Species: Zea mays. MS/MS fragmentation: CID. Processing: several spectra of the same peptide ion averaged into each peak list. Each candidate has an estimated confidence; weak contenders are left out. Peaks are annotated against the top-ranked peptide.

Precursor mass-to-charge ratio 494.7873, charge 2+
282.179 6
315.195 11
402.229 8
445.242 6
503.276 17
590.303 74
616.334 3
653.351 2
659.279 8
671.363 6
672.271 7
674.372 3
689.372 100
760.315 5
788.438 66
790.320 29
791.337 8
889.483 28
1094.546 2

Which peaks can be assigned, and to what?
{"y3+": 315.195, "y4+": 402.229, "y5+": 503.276, "y6+": 590.303, "y7+": 689.372, "y8+": 788.438, "y9+": 889.483, "y9++": 445.242, "b7+": 674.372, "y7-H2O+": 671.363, "b3-H2O+": 282.179}

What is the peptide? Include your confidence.
VTVVSTSPAK - almost certain

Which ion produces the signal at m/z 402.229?
At m/z 402.229: y4+, corresponding to the last 4 residues (SPAK), charge 1+.

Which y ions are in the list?
y3, y4, y5, y6, y7, y8 and y9.

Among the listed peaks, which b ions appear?
b7.